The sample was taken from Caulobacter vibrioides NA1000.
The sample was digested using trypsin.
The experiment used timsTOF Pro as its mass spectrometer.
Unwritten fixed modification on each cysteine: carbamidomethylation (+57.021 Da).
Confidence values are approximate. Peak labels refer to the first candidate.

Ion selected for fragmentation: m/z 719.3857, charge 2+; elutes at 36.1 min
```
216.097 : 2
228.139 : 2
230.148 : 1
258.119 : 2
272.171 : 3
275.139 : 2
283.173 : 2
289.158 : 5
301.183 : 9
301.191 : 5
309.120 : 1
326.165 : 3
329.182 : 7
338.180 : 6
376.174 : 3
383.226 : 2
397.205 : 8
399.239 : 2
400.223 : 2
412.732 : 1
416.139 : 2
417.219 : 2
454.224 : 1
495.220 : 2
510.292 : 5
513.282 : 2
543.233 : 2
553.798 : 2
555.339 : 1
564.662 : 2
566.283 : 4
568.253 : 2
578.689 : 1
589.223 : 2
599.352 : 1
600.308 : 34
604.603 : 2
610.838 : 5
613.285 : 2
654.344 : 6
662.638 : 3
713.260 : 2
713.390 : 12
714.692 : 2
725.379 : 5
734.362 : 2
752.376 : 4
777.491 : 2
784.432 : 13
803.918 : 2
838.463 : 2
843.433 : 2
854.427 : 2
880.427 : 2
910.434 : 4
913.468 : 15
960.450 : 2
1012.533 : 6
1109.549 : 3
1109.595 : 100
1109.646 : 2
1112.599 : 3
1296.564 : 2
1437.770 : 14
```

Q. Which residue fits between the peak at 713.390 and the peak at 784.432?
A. The separation is 71.042, consistent with alanine (A) at residue mass 71.037.

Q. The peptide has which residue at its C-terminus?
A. Arginine, R.

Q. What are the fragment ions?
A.
289.158	y2
600.308	y5
713.390	y6
784.432	y7
913.468	y8
1012.533	y9
1109.595	y10
216.097	b3
329.182	b4
654.344	b7
725.379	b8
838.463	b9
301.183	a4
1437.770	prec
397.205	PVEA internal
510.292	PVEAL internal

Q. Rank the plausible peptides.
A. ASGLPVEALPVDNR
ID confidence: 0.99

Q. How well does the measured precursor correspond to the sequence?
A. The m/z calculates to 719.3884, so the error is -3.8 ppm.

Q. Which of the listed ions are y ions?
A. y2, y5, y6, y7, y8, y9 and y10.

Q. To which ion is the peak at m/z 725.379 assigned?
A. m/z 725.379 is assigned as b8, that is, the first 8 residues (ASGLPVEA), charge 1+.

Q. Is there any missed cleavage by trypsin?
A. Missed sites: 0.